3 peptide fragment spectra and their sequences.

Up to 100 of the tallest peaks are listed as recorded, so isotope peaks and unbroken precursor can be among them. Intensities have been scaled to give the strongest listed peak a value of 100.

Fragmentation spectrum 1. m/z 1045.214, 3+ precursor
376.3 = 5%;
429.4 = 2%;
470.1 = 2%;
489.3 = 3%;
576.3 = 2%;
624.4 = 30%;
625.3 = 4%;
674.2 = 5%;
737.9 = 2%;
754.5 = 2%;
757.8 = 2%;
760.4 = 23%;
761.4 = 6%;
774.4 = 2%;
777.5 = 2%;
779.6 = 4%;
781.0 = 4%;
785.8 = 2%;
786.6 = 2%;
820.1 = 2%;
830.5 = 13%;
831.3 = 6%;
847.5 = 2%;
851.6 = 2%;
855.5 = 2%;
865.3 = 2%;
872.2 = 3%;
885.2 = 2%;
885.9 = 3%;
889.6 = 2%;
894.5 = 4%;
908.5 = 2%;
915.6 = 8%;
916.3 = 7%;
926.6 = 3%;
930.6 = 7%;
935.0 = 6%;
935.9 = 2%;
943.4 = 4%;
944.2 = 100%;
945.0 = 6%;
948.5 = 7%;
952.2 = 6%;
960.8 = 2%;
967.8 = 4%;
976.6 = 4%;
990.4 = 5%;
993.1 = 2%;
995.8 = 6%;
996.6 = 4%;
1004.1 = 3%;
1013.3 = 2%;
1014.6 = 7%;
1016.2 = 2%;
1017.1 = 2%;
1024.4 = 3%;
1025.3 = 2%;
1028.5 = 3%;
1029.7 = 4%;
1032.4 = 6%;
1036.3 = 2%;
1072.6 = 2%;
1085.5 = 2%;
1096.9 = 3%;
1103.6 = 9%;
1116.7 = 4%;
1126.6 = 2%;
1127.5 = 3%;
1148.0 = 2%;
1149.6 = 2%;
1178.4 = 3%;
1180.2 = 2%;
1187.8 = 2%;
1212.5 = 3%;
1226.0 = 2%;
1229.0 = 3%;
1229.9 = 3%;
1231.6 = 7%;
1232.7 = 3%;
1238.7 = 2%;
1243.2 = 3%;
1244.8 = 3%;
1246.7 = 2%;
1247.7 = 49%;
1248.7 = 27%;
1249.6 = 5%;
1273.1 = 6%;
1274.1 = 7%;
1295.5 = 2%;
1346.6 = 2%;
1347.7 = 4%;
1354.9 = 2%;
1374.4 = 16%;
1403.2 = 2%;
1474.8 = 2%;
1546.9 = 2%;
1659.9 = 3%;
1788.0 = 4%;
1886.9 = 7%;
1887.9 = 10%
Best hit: [TMT6plex]-SDITDTGLAQSNNLQVPSSSEPSSLK[TMT6plex]
Est. probability: 99%
Other possibilities: none found
Chemical formula: C126[13C]8H223N33[15N]2O50
Share of listed intensity explained: 56%
Bonds covered: 13 of 25
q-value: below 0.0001
Matched peaks: 944.2 -> b16(2+), 1247.7 -> y10, 624.4 -> y10(2+), 1248.7 -> y10+i, 760.4 -> y5, 830.5 -> b14(2+), 1887.9 -> b16+i, 1103.6 -> b9, 1886.9 -> b16, 1231.6 -> b10, 1014.6 -> b8-H2O, 952.2 -> y16(2+), 935.0 -> b16-H2O(2+), 376.3 -> y1, 894.5 -> b15(2+), 976.6 -> y7, 489.3 -> y2, 1232.7 -> b10+i, 1244.8 -> y22(2+), 1659.9 -> b14, 737.9 -> y12(2+), 1016.2 -> y17(2+), 1546.9 -> b13, 851.6 -> y14(2+), 889.6 -> y6

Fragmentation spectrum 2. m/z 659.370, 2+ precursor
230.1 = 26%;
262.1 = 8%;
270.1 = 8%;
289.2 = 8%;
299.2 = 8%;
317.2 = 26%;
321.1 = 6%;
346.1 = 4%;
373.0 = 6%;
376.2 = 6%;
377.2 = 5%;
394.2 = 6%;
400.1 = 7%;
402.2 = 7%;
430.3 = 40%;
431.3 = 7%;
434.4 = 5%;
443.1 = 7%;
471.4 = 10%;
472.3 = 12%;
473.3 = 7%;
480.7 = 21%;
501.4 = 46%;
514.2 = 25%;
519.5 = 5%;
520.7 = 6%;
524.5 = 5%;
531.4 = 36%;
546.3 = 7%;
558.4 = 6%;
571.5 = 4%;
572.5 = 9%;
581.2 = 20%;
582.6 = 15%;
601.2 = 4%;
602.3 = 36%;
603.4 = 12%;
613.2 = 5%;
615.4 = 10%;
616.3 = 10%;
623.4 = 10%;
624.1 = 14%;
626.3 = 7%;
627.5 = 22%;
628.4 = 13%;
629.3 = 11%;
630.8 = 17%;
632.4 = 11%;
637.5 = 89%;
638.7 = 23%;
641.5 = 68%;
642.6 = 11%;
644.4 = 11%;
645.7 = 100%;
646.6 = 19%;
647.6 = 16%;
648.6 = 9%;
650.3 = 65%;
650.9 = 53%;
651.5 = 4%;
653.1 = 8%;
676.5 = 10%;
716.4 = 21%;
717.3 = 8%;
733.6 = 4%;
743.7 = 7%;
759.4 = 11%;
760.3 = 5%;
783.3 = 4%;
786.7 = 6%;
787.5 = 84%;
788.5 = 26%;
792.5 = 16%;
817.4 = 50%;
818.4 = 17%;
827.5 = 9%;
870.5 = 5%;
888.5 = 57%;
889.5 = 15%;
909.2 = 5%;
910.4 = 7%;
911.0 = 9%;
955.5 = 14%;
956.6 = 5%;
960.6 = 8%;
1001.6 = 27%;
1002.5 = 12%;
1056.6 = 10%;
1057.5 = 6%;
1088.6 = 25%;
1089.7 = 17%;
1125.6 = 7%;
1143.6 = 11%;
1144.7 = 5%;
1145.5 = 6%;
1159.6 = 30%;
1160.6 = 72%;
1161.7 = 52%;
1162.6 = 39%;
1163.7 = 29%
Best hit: [TMT6plex]-SLATGQPATSR
Est. probability: 99%
Other possibilities: none found
Chemical formula: C52[13C]4H97N16[15N]O19
Share of listed intensity explained: 38%
Bonds covered: 9 of 10
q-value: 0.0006
Matched peaks: 787.5 -> b6, 650.3 -> p-H2O(2+), 888.5 -> y9, 817.4 -> y8, 501.4 -> b3, 430.3 -> b2, 531.4 -> y5, 602.3 -> b4, 1001.6 -> y10, 317.2 -> b1, 788.5 -> b6+i, 716.4 -> y7, 818.4 -> y8+i, 889.5 -> y9+i, 955.5 -> b8, 1002.5 -> y10+i, 603.4 -> b4+i, 1143.6 -> b10, 759.4 -> a6, 1056.6 -> b9, 717.3 -> y7+i, 289.2 -> a1, 262.1 -> y2, 1125.6 -> b10-H2O, 431.3 -> b2+i, 402.2 -> a2, 1057.5 -> b9+i, 956.6 -> b8+i, 870.5 -> y9-H2O, 434.4 -> y4, 1144.7 -> b10+i, 346.1 -> y3-NH3

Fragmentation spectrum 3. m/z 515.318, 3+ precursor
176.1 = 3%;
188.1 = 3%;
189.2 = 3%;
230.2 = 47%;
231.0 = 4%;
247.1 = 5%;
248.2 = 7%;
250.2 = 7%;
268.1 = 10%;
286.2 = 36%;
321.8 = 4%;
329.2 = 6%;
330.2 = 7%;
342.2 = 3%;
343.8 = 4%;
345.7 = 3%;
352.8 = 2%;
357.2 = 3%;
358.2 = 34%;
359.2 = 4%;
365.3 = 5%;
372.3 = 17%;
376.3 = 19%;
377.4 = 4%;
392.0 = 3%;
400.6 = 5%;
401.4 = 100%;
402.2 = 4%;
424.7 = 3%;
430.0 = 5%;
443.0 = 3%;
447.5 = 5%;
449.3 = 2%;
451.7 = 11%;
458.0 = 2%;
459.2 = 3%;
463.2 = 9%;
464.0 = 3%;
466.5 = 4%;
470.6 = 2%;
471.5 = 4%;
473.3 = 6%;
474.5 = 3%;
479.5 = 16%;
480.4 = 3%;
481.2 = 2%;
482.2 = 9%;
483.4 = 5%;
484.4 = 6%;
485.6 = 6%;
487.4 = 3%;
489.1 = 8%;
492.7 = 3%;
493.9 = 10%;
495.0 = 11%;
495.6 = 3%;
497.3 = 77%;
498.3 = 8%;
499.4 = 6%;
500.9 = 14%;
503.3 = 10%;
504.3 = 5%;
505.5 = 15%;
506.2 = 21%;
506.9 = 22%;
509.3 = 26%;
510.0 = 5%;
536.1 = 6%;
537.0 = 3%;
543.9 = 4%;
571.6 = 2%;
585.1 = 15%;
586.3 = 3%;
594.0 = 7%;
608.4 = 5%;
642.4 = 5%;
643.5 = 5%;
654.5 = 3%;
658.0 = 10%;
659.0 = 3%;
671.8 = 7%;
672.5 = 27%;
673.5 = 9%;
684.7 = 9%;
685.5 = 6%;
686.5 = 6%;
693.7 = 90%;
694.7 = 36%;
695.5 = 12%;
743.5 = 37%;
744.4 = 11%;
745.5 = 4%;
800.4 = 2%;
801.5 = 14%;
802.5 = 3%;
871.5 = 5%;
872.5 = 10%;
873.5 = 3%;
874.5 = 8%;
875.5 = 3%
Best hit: [TMT6plex]-VK[TMT6plex]DTHEK[TMT6plex]
Est. probability: 99%
Other possibilities: none found
Chemical formula: C60[13C]12H121N14[15N]3O19
Share of listed intensity explained: 27%
Bonds covered: 5 of 6
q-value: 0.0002
Matched peaks: 401.4 -> b3(2+), 743.5 -> y4, 358.2 -> y1-H2O, 376.3 -> y1, 372.3 -> y4(2+), 505.5 -> y2, 585.1 -> b6(2+), 801.5 -> b3, 451.7 -> b4(2+), 744.4 -> y4+i, 686.5 -> b2, 642.4 -> y3, 377.4 -> y1+i, 359.2 -> y1-H2O+i, 802.5 -> b3+i

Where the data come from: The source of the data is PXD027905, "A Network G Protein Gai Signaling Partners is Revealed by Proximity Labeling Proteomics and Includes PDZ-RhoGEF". This one is from Homo sapiens. Protease used: trypsin. Spectra from Orbitrap Fusion, fragmentation method CID. Low-resolution MS/MS; allow 0.5 m/z on fragment masses.